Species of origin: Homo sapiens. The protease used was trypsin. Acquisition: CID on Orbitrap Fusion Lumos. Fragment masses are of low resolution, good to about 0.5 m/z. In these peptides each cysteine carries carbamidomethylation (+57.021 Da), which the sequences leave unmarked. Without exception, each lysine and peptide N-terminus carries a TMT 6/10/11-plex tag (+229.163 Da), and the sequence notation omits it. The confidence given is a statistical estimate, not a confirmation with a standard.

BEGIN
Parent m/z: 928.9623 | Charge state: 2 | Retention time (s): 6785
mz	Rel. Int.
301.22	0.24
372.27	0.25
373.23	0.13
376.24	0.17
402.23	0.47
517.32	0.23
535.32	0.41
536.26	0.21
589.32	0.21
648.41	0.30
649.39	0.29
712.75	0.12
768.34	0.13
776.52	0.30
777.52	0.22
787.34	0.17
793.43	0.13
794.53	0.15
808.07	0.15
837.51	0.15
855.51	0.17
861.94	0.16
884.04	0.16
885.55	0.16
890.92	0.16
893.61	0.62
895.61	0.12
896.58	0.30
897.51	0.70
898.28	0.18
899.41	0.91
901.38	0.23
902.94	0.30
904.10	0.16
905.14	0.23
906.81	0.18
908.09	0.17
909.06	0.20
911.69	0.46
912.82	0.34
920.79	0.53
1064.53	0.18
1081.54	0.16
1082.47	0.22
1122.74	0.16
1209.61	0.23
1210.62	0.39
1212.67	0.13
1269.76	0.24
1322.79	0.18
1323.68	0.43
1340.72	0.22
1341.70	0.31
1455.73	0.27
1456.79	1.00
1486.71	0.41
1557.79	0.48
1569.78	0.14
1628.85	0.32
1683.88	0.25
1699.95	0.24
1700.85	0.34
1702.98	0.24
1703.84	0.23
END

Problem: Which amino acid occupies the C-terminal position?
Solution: Arginine, i.e. R.

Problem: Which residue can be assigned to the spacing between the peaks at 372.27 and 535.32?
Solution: Between the peaks lies a gap of 163.05, matching tyrosine (Y), for which the residue mass is 163.06.

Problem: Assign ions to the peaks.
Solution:
| m/z | ion |
|---|---|
| 402.23 | y3 |
| 793.43 | y6 |
| 1081.54 | y8 |
| 1209.61 | y9 |
| 301.22 | b1 |
| 372.27 | b2 |
| 535.32 | b3 |
| 648.41 | b4 |
| 776.52 | b5 |
| 1064.53 | b7 |
| 1340.72 | b9 |
| 1455.73 | b10 |
| 1323.68 | b9-NH3 |
| 517.32 | y4 or b3-H2O |
| 1322.79 | y10 or b9-H2O |
| 920.79 | prec-NH3++ |

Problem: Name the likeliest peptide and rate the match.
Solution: AAYIQCQFEDLNR
How sure: almost certain

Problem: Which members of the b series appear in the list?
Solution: b1, b2, b3, b4, b5, b7, b9 and b10.

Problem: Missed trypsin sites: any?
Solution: None present.

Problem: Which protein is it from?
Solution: Guanine nucleotide-binding protein G(i) subunit alpha-3 (GNAI3, P08754), residues 300 to 312.

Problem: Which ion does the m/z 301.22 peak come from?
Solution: m/z 301.22: b1, the first residue (A), charge 1+.